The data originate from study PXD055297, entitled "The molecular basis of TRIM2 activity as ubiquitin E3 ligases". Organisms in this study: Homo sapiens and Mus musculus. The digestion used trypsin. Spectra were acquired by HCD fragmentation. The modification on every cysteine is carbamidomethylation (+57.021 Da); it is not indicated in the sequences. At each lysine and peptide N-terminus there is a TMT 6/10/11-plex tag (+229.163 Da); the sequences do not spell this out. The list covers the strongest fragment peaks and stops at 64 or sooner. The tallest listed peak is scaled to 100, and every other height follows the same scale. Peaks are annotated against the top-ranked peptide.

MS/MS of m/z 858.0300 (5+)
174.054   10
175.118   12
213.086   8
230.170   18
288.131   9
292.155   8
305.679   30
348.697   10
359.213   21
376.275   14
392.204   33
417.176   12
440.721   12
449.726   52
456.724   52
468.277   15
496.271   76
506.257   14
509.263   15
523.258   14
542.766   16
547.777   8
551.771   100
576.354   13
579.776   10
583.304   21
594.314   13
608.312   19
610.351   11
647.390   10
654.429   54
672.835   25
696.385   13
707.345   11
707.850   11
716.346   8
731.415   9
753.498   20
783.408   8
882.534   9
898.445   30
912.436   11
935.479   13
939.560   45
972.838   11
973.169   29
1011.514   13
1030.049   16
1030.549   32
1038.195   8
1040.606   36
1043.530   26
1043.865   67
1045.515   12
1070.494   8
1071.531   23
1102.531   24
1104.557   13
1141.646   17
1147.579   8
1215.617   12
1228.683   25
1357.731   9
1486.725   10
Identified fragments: 376.28 [y1+], 576.35 [y3+], 647.39 [y4+], 731.42 [y9++], 1030.05 [y14++], 972.84 [y20+++], 1043.53 [y22+++], 359.21 [b1+], 496.27 [b2+], 392.20 [b4++], 912.44 [b5+], 456.72 [b5++], 1011.51 [b6+], 506.26 [b6++], 579.78 [b7++], 468.28 [a2+], 417.18 [internal-PW(+3.99)E], 230.17 [cleaved tag], 973.17 [y20+++ isotope], 1030.55 [y14++ isotope], 1043.87 [y22+++ isotope]
Call: EHPW(+3.99)EVM(+15.99)PDLYFYRDPEEIEKEEQAAAEK
P(correct): 0.40
Also possible: none close
Neutral mass: 4285.114 Da